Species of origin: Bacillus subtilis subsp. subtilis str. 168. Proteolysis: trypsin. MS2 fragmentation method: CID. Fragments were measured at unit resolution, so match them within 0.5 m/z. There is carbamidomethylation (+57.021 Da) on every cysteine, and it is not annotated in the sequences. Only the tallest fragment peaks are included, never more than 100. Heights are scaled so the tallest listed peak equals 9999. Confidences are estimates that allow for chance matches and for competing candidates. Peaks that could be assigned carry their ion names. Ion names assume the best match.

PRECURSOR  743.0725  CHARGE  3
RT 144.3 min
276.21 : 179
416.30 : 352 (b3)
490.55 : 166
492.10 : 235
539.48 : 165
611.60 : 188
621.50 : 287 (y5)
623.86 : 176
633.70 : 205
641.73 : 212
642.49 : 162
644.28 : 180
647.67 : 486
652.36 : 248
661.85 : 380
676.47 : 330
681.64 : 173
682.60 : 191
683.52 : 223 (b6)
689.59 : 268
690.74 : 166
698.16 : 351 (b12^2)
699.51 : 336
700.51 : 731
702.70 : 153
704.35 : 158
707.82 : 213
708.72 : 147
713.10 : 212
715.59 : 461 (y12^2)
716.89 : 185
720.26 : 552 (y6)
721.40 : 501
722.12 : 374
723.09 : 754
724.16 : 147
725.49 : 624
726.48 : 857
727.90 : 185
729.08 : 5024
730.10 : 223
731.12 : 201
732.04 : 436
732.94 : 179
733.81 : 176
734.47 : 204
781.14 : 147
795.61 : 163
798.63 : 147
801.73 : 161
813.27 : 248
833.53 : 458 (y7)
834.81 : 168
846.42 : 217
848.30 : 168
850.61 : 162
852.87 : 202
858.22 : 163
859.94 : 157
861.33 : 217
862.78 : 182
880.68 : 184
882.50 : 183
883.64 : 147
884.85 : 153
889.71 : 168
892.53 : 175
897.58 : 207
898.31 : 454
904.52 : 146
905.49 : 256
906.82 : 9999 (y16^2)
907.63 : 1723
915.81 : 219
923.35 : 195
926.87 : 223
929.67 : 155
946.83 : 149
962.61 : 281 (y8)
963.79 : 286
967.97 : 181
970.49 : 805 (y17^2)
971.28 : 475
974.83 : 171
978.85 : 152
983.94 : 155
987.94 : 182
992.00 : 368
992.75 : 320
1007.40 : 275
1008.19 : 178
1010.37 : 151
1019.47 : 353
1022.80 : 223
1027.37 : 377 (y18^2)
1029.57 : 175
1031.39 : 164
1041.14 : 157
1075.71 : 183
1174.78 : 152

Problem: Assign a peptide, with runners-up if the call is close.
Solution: (carb)-MLKPLGDRVVIELVESEEK
Estimated confidence: 85%

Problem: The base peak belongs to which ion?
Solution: m/z 906.82 is identified as y16^2, representing the last 16 residues (PLGDRVVIELVESEEK), charge 2+.

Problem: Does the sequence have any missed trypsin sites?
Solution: 1 found, after R8.